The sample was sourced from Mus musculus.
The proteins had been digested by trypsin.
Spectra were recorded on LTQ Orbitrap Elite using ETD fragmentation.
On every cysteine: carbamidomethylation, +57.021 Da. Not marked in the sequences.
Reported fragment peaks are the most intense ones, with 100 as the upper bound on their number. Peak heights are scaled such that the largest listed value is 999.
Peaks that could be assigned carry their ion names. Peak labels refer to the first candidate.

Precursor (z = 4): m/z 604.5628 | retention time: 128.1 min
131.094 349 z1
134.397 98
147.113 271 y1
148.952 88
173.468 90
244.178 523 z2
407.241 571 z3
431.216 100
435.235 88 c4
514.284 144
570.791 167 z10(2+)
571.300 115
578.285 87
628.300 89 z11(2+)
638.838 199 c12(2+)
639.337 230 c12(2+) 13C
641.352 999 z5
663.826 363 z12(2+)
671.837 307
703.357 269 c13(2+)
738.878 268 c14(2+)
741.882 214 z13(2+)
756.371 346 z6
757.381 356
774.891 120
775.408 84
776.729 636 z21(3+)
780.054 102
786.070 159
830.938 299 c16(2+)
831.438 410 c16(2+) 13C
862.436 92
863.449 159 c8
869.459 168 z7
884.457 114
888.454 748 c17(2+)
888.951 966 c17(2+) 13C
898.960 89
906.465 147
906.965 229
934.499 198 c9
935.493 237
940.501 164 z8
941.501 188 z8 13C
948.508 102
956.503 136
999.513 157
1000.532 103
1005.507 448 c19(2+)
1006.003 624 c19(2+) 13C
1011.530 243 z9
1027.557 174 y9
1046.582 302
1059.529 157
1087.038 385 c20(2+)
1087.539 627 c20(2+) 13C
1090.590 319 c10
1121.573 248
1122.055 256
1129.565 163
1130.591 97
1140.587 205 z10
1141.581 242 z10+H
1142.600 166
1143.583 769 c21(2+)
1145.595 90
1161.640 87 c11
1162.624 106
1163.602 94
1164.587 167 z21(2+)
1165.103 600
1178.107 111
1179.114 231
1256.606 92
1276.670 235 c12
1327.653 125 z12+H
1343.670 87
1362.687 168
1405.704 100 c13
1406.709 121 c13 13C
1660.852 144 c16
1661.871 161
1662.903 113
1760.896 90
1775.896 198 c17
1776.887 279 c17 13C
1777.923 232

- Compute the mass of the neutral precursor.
  In daltons, 2414.222, from (m/z − 1.00728) × 4.

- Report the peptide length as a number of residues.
  Peptide length = 22 residues.

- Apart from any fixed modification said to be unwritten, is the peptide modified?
  No, none to report.

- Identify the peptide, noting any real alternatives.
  {"AAFQSLLDARADEAALDHPYLK": 0.99}

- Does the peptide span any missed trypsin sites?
  n = 1; after R10.